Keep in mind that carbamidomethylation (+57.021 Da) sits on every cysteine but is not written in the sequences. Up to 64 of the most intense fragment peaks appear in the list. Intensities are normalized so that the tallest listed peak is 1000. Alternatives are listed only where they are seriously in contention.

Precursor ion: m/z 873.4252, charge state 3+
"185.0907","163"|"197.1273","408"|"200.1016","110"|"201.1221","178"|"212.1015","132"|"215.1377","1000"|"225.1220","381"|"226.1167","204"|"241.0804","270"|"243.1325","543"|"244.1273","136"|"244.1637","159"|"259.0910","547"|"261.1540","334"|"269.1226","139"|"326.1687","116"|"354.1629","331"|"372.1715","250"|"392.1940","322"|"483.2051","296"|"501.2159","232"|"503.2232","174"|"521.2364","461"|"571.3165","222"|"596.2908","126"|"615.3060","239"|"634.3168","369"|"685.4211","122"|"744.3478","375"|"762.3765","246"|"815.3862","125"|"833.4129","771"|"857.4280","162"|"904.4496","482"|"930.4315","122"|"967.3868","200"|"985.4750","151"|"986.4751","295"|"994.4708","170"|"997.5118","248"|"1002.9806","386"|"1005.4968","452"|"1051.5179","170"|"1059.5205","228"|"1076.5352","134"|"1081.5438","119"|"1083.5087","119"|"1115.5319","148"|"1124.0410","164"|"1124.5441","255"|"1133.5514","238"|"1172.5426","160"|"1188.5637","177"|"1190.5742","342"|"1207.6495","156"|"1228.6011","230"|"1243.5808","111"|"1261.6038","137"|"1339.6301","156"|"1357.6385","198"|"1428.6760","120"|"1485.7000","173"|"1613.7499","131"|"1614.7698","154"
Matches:
* ELEEISERLEEAGGATAAQIEMNK	0.99
Monoisotopic mass: 2617.2541 Da | Share of listed intensity explained: 74% | Cleavages seen: 18 of 23 | Neutral mass: 2617.254 Da
Interpreted peaks: 215.14 (a2), 833.41 (y7), 259.09 (int EE), 243.13 (b2), 904.45 (y8), 521.24 (y4), 1005.50 (y9), 1002.98 (y19^2+), 225.12 (b2-18), 634.32 (y5), 1190.57 (y12), 261.15 (y2), 354.16 (b3-18), 392.19 (y3), 483.21 (b4-18), 986.48 (b8), 241.08 (int EE-18), 1124.54 (y21^2+ M+1), 372.17 (b3), 762.38 (y6), 1133.55 (y11), 501.22 (b4), 1228.60 (b10), 1059.52 (y20^2+), 1357.64 (b11), 201.12 (int IS), 1188.56 (y22^2+), 503.22 (y4-18), 1485.70 (b13), 994.47 (y19-17^2+), 1124.04 (y21^2+), 1339.63 (b11-18), 1614.77 (y16-18), 1261.60 (y13), 244.13 (y2-17), 1076.54 (y10), 1613.75 (b15), 596.29 (b5-18), 1428.68 (b12), 1081.54 (b9-18), 200.10 (int AQ)

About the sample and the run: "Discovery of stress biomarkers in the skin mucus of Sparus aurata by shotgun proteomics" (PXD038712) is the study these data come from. This one is from Sparus aurata. Sample details: material: skin mucus; treatment: hypoxia. The digest was prepared with trypsin. Data acquired on Q Exactive.